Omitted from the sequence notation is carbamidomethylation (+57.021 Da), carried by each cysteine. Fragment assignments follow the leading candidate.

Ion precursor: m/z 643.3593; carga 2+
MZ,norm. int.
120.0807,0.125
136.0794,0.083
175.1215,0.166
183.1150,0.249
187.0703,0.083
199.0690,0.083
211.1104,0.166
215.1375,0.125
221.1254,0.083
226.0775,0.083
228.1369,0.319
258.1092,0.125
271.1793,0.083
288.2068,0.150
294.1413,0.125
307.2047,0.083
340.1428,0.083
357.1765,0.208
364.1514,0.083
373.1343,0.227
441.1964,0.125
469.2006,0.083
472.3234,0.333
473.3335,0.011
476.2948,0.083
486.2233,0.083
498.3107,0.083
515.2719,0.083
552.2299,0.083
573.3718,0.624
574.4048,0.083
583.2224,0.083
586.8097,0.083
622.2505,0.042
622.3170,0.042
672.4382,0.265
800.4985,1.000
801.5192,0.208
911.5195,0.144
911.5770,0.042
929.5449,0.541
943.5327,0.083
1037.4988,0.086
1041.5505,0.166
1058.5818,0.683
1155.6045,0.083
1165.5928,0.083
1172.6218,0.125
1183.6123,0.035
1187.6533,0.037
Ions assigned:
ion	m/z
y1	175.12
y2	288.21
y4	472.32
y5	573.37
y6	672.44
y7	800.50
y8	929.54
y9	1058.58
y10	1172.62
y10++	586.81
b2	228.14
b3	357.18
b4	486.22
y2-NH3	271.18
y8-H2O	911.52
y9-NH3	1041.55
y10-NH3	1155.60
b2-NH3	211.11
b4-NH3	469.20
int EQ	258.11
int NEE	373.13
Match: LNEEQVTALLR
P(correct): 99%
Molecular formula: C55H96N16O19
Theoretical neutral mass: 1284.7038 Da
Mass error: +0.2 ppm
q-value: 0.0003
Source protein: Protein argonaute 5 (LOC101513622, A0A1S2YKB6)
Position in protein: 446-456
Order taken from the database: A8-L9

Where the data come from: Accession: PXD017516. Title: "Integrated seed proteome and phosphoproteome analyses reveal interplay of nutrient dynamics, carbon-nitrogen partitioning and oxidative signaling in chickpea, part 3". The analysed material came from Cicer arietinum. For digestion, trypsin was used. Measured on TripleTOF 6600.